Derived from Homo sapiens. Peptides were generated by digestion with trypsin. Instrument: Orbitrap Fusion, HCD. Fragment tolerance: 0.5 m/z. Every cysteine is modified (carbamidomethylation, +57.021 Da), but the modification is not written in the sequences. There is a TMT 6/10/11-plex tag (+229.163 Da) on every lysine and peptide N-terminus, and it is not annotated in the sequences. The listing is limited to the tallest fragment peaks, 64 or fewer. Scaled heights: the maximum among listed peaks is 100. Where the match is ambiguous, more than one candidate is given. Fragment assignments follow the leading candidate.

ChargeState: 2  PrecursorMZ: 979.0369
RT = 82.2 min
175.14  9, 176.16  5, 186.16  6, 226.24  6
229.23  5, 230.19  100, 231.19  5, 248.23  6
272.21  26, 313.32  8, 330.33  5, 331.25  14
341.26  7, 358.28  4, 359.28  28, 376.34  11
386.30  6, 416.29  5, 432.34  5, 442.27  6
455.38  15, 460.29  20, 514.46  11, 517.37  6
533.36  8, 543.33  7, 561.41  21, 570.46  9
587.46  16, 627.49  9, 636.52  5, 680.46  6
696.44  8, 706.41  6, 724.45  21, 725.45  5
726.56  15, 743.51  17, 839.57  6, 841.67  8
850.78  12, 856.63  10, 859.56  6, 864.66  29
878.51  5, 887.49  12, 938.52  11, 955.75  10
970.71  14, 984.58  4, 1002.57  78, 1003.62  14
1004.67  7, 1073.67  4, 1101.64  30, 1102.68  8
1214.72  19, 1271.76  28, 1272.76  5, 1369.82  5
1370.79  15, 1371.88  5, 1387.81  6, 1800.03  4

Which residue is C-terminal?
That is asparagine (N).

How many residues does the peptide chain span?
A total of 13 residues.

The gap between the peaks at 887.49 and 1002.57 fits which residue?
That is a gap of 115.08, so it matches aspartate (D) (residue mass 115.03).

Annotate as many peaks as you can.
230.19 [y2 +PN] | 587.46 [y3 +K] | 743.51 [y5 +GV] | 856.63 [y6 +L] | 955.75 [y7 +V] | 359.28 [b1 +E] | 460.29 [b2 +T] | 561.41 [b3 +T] | 724.45 [b4 +Y] | 887.49 [b5 +Y] | 1002.57 [b6 +D] | 1101.64 [b7 +V] | 1214.72 [b8 +L] | 1271.76 [b9 +G] | 1370.79 [b10 +V] | 864.66 [b11 2+ +K] | 570.46 [y3-NH3] | 726.56 [y5-NH3] | 839.57 [y6-NH3] | 442.27 [b2-H2O] | 543.33 [b3-H2O] | 706.41 [b4-H2O] | 984.58 [b6-H2O] | 331.25 [a1] | 432.34 [a2] | 533.36 [a3] | 696.44 [a4] | 859.56 [a5] | 1073.67 [a7] | 1003.62 [b6 13C] | 1102.68 [b7 13C] | 1272.76 [b9 13C] | 1371.88 [b10 13C]

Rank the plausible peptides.
ETTYYDVLGVKPN 99%

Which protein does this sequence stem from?
DnaJ homolog subfamily A member 1 (DNAJA1, P31689), residues 4 to 16.

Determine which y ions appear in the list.
y2, y3, y5, y6 and y7.

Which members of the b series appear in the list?
b1, b2, b3, b4, b5, b6, b7, b8, b9, b10 and b11.